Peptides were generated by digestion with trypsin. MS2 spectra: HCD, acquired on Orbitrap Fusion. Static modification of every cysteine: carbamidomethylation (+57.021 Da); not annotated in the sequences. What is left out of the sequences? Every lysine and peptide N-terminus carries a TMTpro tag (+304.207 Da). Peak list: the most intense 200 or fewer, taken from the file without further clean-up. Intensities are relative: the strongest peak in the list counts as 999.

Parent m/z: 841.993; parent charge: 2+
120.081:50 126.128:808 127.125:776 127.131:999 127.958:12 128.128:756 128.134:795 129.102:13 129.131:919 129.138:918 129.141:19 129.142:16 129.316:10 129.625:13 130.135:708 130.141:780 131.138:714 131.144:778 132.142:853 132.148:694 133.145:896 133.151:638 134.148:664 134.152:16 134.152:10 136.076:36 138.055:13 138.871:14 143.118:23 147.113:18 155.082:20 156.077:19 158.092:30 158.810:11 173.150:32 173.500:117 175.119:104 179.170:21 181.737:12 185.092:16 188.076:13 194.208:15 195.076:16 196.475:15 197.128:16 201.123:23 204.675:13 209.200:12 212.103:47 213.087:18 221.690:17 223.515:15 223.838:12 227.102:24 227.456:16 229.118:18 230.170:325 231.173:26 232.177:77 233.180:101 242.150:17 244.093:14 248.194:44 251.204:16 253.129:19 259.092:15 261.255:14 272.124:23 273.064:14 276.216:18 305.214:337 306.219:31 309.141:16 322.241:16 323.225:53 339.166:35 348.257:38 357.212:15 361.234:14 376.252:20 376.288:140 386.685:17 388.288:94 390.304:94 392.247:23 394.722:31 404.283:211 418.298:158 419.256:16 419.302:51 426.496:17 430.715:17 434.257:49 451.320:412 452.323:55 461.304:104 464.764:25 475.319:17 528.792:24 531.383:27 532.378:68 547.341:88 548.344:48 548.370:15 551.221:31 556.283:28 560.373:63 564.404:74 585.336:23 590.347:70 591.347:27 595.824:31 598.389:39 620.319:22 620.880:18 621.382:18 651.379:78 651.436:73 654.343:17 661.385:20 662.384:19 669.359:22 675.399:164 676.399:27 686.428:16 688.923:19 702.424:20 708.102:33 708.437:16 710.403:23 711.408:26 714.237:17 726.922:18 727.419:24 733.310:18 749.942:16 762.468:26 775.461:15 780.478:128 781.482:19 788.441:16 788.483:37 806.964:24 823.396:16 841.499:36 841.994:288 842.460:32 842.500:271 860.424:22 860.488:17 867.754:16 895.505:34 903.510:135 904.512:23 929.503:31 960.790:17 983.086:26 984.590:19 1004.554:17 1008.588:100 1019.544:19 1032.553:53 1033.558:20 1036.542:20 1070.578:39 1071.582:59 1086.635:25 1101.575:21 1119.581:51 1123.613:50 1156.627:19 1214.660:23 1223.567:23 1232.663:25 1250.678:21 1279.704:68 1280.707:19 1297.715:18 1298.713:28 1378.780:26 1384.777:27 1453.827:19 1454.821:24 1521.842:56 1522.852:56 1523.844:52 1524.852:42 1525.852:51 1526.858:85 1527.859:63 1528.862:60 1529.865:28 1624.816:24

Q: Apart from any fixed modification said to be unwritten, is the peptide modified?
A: The answer is no.

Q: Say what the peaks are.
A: 126.128 is reporter ion, 127.125 is reporter ion, 127.131 is reporter ion, 128.128 is reporter ion, 128.134 is reporter ion, 129.131 is reporter ion, 129.138 is reporter ion, 129.141 is reporter ion, 129.142 is reporter ion, 130.135 is reporter ion, 130.141 is reporter ion, 131.138 is reporter ion, 131.144 is reporter ion, 132.142 is reporter ion, 132.148 is reporter ion, 133.145 is reporter ion, 133.151 is reporter ion, 134.148 is reporter ion, 134.152 is reporter ion, 134.152 is reporter ion, 272.124 is int. GVD, 305.214 is cleaved tag, 306.219 is cleaved tag+i, 376.288 is a1, 404.283 is b1, 451.320 is y1, 452.323 is y1+i, 461.304 is b2, 532.378 is a3, 560.373 is b3, 564.404 is y2, 651.436 is y3, 675.399 is b4, 676.399 is b4+i, 762.468 is y4-H2O, 780.478 is y4, 781.482 is y4+i, 788.483 is b5, 841.994 is precursor^2, 842.500 is precursor^2+i, 895.505 is y5, 903.510 is b6, 904.512 is b6+i, 1004.554 is a7, 1008.588 is y6, 1032.553 is b7, 1033.558 is b7+i, 1101.575 is b8-H2O, 1119.581 is b8, 1123.613 is y7, 1214.660 is b9-H2O, 1232.663 is b9, 1279.704 is y9, 1280.707 is y9+i

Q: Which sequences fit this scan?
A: VGVDLDESLK
Certainty: 99%

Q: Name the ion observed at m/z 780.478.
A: The ion y4 gives the peak at m/z 780.478; it corresponds to the last 4 residues (ESLK), charge 1+.

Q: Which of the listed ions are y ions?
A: y1, y2, y3, y4, y5, y6, y7 and y9.

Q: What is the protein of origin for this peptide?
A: Sodium/hydrogen exchanger 9 (Slc9a9, D4A7H1), residues 491 to 500.

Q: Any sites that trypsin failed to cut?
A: None.